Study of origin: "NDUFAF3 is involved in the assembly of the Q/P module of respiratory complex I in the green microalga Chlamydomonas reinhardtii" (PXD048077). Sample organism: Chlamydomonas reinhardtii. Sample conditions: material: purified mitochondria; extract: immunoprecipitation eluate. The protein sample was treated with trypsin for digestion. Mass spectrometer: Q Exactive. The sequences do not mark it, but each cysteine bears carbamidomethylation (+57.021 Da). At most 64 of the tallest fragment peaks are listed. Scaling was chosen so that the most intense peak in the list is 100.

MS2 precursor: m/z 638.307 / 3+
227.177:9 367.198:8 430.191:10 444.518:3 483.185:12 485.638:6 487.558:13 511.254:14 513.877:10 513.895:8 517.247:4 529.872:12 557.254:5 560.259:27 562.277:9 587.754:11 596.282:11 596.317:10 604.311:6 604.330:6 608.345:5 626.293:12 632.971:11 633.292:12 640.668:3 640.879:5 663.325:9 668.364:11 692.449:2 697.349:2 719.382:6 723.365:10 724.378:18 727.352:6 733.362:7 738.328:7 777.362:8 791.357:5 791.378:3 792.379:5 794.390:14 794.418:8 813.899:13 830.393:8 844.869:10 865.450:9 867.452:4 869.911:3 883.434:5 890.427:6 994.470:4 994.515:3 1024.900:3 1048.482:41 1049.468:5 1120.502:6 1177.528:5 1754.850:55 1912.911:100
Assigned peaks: 608.345 y5, 723.365 y6, 794.418 y7, 865.450 y8, 994.470 y9, 626.293 y11++, 1754.850 y15, 791.378 b7, 1048.482 b9, 560.259 b10++, 1912.911 precursor
Candidates:
* SAEFRAEQEAADNAYLK (firm)
Mods: none; Theoretical neutral mass: 1911.8963 Da; Explained intensity: 42%; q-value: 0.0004; Observed mass: 1911.899 Da